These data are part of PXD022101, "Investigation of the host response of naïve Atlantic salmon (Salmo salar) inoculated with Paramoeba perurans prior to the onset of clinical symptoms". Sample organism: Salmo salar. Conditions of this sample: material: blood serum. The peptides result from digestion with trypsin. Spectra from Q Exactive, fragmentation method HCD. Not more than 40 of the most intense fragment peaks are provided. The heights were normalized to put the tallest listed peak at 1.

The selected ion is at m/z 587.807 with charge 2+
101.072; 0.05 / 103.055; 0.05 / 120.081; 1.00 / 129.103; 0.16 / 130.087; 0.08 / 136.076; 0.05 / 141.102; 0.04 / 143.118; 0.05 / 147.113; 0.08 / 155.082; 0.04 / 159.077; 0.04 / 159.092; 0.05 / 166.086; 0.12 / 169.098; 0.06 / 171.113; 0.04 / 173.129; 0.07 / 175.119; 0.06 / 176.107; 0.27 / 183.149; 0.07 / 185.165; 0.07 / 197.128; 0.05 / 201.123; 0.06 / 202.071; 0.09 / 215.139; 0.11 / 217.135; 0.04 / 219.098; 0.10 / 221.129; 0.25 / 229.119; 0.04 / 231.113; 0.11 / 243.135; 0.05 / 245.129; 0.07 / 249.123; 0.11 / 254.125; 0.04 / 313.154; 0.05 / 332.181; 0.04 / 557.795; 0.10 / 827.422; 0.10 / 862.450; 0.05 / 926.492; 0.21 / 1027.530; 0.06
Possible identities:
* FTVNRPFFF (very strong)
Modifications: none
Elemental formula: C60H79N13O12
Share of listed intensity explained: 55%
Cleavages seen: 5 of 8
Protein match: Angiotensinogen (ANGT, B5X4A7)
Order taken from the database: N4-F7
Interpreted peaks: y1 166.086, y2 313.154, y6 827.422, y7 926.492, y8 1027.530, b2 249.123, b7 862.450, b2-H2O 231.113, a2 221.129, internal TV-CO 173.129, internal TV 201.123, internal PF-CO 217.135, internal PF 245.129, imm. F 120.081